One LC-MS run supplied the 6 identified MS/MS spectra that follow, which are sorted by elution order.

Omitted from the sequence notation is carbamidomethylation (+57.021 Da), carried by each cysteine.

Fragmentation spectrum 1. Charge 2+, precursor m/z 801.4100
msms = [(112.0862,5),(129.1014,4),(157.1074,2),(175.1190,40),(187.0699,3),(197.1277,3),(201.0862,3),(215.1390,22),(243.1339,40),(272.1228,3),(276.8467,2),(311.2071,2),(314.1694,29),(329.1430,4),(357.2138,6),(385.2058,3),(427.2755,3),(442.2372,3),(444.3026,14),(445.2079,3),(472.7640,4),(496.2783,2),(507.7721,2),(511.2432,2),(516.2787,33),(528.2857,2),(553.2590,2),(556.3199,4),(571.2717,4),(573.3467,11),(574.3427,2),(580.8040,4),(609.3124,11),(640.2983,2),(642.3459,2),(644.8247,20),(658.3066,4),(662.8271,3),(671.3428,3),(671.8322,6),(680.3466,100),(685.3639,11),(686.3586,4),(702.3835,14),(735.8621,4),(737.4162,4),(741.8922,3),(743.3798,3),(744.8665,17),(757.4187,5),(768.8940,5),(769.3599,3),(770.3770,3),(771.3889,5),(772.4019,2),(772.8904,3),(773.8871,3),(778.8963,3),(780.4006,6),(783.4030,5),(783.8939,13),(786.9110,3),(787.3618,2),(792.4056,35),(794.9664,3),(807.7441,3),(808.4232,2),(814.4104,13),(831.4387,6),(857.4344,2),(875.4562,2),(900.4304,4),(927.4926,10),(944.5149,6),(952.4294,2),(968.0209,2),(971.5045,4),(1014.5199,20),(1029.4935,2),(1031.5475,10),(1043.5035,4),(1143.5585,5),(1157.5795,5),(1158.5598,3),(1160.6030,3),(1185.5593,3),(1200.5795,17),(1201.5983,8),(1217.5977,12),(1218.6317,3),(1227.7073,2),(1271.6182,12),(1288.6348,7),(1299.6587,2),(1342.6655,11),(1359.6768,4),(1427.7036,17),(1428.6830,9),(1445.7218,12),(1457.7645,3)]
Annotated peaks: 112.0862 (immonium R-NH3), 157.1074 (y1-H2O), 175.1190 (y1), 187.0699 (internal-GE), 201.0862 (internal-EA), 215.1390 (a2), 243.1339 (b2), 272.1228 (internal-EAA), 314.1694 (b3), 329.1430 (internal-EAAG), 357.2138 (a4), 385.2058 (b4), 427.2755 (y3-NH3), 442.2372 (b5), 444.3026 (y3), 472.7640 (y7++), 507.7721 (y8-NH3++), 516.2787 (y8++), 553.2590 (b6-H2O), 556.3199 (y4-NH3), 571.2717 (b6), 573.3467 (y4), 580.8040 (y9++), 609.3124 (y10++), 640.2983 (b7-H2O), 644.8247 (y11++), 658.3066 (b7), 671.3428 (y12-H2O++), 671.8322 (y12-NH3++), 680.3466 (y12++), 685.3639 (y5-NH3), 702.3835 (y5), 735.8621 (y13-H2O++), 744.8665 (y13++), 771.3889 (b8), 792.4056 (p-H2O++), 814.4104 (y6-NH3), 831.4387 (y6), 900.4304 (b9), 927.4926 (y7-NH3), 944.5149 (y7), 1014.5199 (y8-NH3), 1029.4935 (b10), 1031.5475 (y8), 1143.5585 (y9-NH3), 1160.6030 (y9), 1200.5795 (y10-NH3), 1217.5977 (y10), 1271.6182 (b12), 1288.6348 (y11), 1342.6655 (y12-NH3), 1359.6768 (y12), 1427.7036 (b13)
Candidate peptides:
1. LEAAGESLEEEIRR | secure, 99%
Calculated monoisotopic mass: 1600.8057 Da
Error: -0.1 ppm
Backbone bonds with an ion: 13 of 13
Order taken from the database: none

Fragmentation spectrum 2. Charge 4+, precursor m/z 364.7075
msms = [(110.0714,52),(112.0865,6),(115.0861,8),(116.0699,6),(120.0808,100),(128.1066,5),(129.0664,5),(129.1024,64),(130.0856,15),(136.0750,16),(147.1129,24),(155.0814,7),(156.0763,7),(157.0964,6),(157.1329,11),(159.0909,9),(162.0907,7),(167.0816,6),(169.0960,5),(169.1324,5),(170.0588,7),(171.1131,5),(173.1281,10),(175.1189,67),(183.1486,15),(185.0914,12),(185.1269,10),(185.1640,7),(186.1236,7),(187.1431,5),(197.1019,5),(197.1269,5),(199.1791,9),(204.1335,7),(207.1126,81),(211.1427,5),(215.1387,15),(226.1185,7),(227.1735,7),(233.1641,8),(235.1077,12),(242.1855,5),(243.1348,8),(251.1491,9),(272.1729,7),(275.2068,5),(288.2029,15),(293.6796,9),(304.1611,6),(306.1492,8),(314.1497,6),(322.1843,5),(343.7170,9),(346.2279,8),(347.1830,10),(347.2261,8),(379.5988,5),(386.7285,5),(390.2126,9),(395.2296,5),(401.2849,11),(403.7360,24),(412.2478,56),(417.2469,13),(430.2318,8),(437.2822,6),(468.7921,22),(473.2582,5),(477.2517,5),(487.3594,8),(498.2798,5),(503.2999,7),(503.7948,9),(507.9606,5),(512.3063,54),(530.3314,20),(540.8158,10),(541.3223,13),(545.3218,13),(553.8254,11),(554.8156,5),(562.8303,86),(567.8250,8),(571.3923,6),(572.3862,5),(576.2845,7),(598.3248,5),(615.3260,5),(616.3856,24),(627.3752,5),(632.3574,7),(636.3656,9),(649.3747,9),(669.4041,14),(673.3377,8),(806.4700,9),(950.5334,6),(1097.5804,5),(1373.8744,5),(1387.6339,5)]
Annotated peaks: 110.0714 (immonium H), 112.0865 (immonium R-NH3), 120.0808 (immonium F), 157.0964 (a2), 167.0816 (b2-H2O), 175.1189 (y1), 185.0914 (b2), 199.1791 (internal-IL-CO), 207.1126 (internal-SF-CO), 215.1387 (internal-LE-CO), 227.1735 (internal-IL), 235.1077 (internal-SF), 243.1348 (internal-LE), 251.1491 (internal-IH), 304.1611 (y2), 314.1497 (b3-H2O), 343.7170 (y5++), 403.7360 (y6-NH3++), 412.2478 (y6++), 417.2469 (y3), 468.7921 (y7++), 503.2999 (y8-H2O++), 503.7948 (y8-NH3++), 512.3063 (y8++), 530.3314 (y4), 553.8254 (y9-H2O++), 562.8303 (y9++), 567.8250 (b10-H2O++), 636.3656 (y10++), 669.4041 (y5-NH3), 806.4700 (y6-NH3)
Candidate peptides:
1. PSFTSIHRILER | secure, 99%
Calculated monoisotopic mass: 1454.7994 Da
Error: +1.0 ppm
Backbone bonds with an ion: 10 of 11
Order taken from the database: P1-S2

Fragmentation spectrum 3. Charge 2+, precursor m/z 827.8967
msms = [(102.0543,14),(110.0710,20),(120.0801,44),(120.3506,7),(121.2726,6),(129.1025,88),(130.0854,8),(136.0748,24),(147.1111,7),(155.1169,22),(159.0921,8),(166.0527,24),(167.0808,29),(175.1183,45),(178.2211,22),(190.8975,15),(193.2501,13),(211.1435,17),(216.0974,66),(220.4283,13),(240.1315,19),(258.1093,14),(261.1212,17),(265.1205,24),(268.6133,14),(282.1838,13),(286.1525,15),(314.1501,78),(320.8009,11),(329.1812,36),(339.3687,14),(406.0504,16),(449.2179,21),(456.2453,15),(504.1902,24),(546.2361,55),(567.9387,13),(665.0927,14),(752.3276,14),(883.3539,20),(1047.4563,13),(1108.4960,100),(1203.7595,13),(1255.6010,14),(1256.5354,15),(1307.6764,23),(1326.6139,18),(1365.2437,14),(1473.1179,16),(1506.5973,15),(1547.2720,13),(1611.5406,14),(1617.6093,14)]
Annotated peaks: 120.0801 (immonium F), 175.1183 (y1), 216.0974 (b2), 329.1812 (b3), 546.2361 (y9-NH3++), 752.3276 (y6), 883.3539 (y7), 1108.4960 (y9), 1326.6139 (y11)
Candidate peptides:
1. SQIAFPKMVASCCR | probable, 90%
Calculated monoisotopic mass: 1653.7789 Da
Error: -0.1 ppm
Backbone bonds with an ion: 6 of 13
Order taken from the database: S1-Q2, A4-F5, P6-K7, V9-C13

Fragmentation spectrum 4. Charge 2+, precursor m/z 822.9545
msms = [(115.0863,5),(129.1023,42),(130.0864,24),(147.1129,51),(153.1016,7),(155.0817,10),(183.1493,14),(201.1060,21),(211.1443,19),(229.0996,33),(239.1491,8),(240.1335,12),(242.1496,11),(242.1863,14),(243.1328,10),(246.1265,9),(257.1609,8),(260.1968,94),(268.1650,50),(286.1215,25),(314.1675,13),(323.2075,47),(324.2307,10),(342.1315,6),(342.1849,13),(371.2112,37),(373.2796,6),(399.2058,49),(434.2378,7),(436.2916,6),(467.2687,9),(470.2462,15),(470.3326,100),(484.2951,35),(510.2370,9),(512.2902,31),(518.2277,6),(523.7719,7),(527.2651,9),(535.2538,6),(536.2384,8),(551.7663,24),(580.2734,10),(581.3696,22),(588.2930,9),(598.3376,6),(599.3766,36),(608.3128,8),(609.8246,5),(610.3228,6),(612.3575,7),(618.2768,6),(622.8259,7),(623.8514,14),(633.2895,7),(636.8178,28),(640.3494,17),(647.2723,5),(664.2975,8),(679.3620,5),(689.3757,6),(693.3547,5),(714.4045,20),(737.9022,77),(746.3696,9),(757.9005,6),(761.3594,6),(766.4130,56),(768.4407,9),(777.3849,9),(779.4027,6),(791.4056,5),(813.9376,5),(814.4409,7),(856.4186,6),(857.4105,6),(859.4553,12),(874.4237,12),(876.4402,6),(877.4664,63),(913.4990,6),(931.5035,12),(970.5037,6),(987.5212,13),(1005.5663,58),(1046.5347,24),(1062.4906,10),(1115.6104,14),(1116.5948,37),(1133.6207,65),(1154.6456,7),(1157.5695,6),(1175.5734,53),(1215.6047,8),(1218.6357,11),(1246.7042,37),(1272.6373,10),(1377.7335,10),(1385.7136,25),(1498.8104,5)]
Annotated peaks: 129.1023 (y1-H2O), 130.0864 (y1-NH3), 147.1129 (y1), 153.1016 (b2-H2O), 155.0817 (internal-GP), 183.1493 (internal-PI-CO), 201.1060 (internal-PM-CO), 211.1443 (internal-PI), 229.0996 (internal-PM), 242.1496 (internal-IQ), 242.1863 (y2-H2O), 257.1609 (internal-QK), 260.1968 (y2), 268.1650 (b3), 286.1215 (internal-GPM), 324.2307 (internal-PIL), 342.1315 (internal-DEP), 342.1849 (internal-PMI), 371.2112 (a4), 373.2796 (y3), 399.2058 (b4), 470.2462 (internal-PMIQ), 470.3326 (y4), 484.2951 (a5), 512.2902 (b5), 523.7719 (b9++), 535.2538 (internal-QKYD), 536.2384 (internal-KYDE), 581.3696 (y5-H2O), 588.2930 (b10++), 598.3376 (internal-PMIQK), 599.3766 (y5), 612.3575 (a6), 623.8514 (y10++), 636.8178 (b11++), 640.3494 (b6), 689.3757 (y11++), 693.3547 (b12++), 714.4045 (y6), 737.9022 (y12++), 757.9005 (y13-NH3++), 766.4130 (y13++), 768.4407 (b7), 814.4409 (p-NH3++), 859.4553 (y7-H2O), 877.4664 (y7), 913.4990 (b8-H2O), 931.5035 (b8), 1005.5663 (y8), 1046.5347 (b9), 1115.6104 (y9-H2O), 1116.5948 (y9-NH3), 1133.6207 (y9), 1157.5695 (b10-H2O), 1175.5734 (b10), 1246.7042 (y10), 1272.6373 (b11), 1377.7335 (y11), 1385.7136 (b12), 1498.8104 (b13)
Candidate peptides:
1. LGPMIQKYDEPILK | secure, 99%
Calculated monoisotopic mass: 1643.8957 Da
Error: -0.7 ppm
Backbone bonds with an ion: 13 of 13
Order taken from the database: none

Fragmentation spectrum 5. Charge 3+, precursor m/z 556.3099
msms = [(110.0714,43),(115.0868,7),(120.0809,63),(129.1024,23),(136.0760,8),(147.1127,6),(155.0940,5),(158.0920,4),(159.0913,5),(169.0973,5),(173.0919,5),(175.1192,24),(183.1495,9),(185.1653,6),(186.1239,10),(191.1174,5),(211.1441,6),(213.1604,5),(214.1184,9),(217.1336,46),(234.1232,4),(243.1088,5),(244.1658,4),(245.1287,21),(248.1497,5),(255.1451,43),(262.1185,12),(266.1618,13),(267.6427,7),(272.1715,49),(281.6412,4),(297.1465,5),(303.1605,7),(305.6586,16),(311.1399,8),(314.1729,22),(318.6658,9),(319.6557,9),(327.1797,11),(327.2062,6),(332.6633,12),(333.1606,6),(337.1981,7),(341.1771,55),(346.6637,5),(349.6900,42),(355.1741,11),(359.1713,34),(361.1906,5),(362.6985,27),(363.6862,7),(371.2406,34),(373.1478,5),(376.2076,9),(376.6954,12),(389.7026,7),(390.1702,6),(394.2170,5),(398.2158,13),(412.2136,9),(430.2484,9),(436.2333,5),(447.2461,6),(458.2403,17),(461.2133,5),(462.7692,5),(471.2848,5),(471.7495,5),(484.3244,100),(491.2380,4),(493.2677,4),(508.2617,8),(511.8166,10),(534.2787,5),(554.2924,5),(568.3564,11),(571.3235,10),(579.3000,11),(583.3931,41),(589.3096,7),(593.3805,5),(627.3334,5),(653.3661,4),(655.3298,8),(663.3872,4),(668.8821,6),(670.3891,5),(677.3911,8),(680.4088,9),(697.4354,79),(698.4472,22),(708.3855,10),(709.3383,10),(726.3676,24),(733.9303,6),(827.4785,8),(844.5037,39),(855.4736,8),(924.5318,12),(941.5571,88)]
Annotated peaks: 110.0714 (immonium H), 120.0809 (immonium F), 158.0920 (y1-NH3), 169.0973 (internal-AP), 175.1192 (y1), 185.1653 (internal-VL-CO), 186.1239 (y3++), 213.1604 (internal-VL), 214.1184 (internal-NV), 217.1336 (internal-PF-CO), 234.1232 (internal-NF-CO), 243.1088 (internal-QN), 245.1287 (internal-PF), 248.1497 (b2-H2O), 255.1451 (y2-NH3), 262.1185 (internal-NF), 266.1618 (b2), 272.1715 (y2), 319.6557 (b5-NH3++), 355.1741 (b6-NH3++), 359.1713 (internal-PFN), 363.6862 (b6++), 371.2406 (y3), 376.2076 (b3-H2O), 394.2170 (b3), 412.2136 (b7++), 458.2403 (internal-PFNV), 461.2133 (internal-QNFA), 462.7692 (y8-NH3++), 471.2848 (y8++), 484.3244 (y4), 491.2380 (b4-NH3), 508.2617 (b4), 571.3235 (internal-PFNVL), 583.3931 (y5), 627.3334 (a5), 655.3298 (b5), 670.3891 (internal-PFNVLV), 680.4088 (y6-NH3), 697.4354 (y6), 709.3383 (b6-NH3), 726.3676 (b6), 827.4785 (y7-NH3), 844.5037 (y7), 924.5318 (y8-NH3), 941.5571 (y8)
Candidate peptides:
1. HKQNFAPFNVLVPR | secure, 99%
Calculated monoisotopic mass: 1665.9103 Da
Error: -1.5 ppm
Backbone bonds with an ion: 12 of 13
Order taken from the database: H1-K2

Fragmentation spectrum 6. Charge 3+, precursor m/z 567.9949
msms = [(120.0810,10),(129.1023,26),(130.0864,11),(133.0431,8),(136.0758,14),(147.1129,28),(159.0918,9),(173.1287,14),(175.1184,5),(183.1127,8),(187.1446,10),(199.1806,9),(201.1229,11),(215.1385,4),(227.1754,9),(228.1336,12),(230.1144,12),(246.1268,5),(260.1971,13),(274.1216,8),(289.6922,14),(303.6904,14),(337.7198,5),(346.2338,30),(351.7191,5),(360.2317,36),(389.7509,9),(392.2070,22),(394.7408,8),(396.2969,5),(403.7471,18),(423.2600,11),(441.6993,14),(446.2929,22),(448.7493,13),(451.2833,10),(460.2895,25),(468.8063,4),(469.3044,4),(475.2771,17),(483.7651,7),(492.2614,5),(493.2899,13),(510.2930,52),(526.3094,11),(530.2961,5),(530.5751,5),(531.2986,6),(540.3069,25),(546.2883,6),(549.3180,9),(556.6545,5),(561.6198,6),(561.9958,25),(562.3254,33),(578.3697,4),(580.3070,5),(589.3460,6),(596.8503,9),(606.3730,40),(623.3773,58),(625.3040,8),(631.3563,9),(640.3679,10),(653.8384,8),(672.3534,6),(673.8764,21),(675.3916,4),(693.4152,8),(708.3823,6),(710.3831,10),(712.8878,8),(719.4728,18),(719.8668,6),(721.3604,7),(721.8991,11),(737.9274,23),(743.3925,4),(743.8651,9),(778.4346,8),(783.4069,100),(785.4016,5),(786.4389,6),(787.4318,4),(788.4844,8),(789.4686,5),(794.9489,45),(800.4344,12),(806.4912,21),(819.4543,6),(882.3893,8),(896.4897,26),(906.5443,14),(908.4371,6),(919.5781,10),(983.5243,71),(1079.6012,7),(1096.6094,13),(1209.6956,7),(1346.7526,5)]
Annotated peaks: 129.1023 (y1-H2O), 130.0864 (y1-NH3), 133.0431 (immonium C(cam)), 136.0758 (immonium Y), 147.1129 (y1), 173.1287 (internal-LS-CO), 183.1127 (internal-LS-H2O), 199.1806 (internal-LL-CO), 201.1229 (internal-LS), 227.1754 (internal-LL), 228.1336 (b2), 246.1268 (internal-LC-CO), 260.1971 (y2), 274.1216 (internal-LC), 303.6904 (b5++), 351.7191 (b6-NH3++), 360.2317 (b6++), 392.2070 (y6++), 394.7408 (b7-H2O++), 403.7471 (b7++), 423.2600 (y3), 448.7493 (y7++), 451.2833 (b8-H2O++), 460.2895 (b8++), 475.2771 (b4-H2O), 492.2614 (y8++), 493.2899 (b4), 510.2930 (y4), 531.2986 (b9-H2O++), 540.3069 (b9++), 561.9958 (p-H2O+++), 562.3254 (p-NH3+++), 589.3460 (b5-NH3), 596.8503 (b10++), 606.3730 (b5), 623.3773 (y5), 631.3563 (b11-H2O++), 640.3679 (b11++), 673.8764 (y11++), 712.8878 (b12-H2O++), 721.8991 (b12++), 737.9274 (y12++), 778.4346 (b13++), 783.4069 (y6), 786.4389 (y13-NH3++), 788.4844 (b7-H2O), 789.4686 (b7-NH3), 794.9489 (y13++), 806.4912 (b7), 896.4897 (y7), 919.5781 (b8), 983.5243 (y8), 1079.6012 (b9), 1096.6094 (y9), 1209.6956 (y10), 1346.7526 (y11)
Candidate peptides:
1. LNKHLLSLCISYLK | secure, 99%
Calculated monoisotopic mass: 1700.9647 Da
Error: -1.1 ppm
Backbone bonds with an ion: 13 of 13
Order taken from the database: none

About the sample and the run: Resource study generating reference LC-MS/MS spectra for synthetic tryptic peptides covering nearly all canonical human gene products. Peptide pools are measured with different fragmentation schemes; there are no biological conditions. Fragmentation | HCD. These are synthetic peptides, not a digest.